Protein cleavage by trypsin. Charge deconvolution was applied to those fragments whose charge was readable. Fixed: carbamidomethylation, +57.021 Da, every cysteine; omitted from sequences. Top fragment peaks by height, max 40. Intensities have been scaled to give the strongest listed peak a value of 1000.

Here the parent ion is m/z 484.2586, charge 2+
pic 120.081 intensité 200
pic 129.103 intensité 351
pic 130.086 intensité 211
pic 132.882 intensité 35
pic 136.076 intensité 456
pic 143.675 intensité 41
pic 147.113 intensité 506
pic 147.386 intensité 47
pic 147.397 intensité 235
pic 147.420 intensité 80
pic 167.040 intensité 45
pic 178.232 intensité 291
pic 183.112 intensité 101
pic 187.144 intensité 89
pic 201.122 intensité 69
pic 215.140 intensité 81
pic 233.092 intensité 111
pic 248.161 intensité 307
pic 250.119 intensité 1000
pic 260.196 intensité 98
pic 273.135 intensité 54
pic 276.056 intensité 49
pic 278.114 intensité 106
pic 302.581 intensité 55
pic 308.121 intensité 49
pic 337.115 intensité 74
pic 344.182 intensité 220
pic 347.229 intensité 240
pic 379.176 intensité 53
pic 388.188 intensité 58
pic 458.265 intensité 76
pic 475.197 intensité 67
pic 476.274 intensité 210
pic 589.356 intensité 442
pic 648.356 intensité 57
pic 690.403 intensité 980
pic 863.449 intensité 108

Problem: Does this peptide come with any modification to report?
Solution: Negative.

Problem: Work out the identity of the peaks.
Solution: y1 +K 147.11, y2 +T 248.16, y3 +V 347.23, y4 +E 476.27, y5 +I 589.36, y6 +T 690.40, b2 +NY 278.11, y1-H2O 129.10, y1-NH3 130.09, y4-H2O 458.27, a2 250.12, VT-H2O internal 183.11, TI-CO internal 187.14, VT internal 201.12, TI internal 215.14, TIE internal 344.18, imm Y 136.08

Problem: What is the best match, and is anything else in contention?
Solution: NYTIEVTK
Certainty: 0.99

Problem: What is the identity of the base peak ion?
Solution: m/z 250.119: a2, the first 2 residues (NY), charge 1+, minus CO.

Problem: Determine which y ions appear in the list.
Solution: y1, y2, y3, y4, y5 and y6.

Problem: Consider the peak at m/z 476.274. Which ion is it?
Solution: The ion y4 accounts for m/z 476.274: the last 4 residues (EVTK), charge 1+.

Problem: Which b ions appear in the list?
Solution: b2.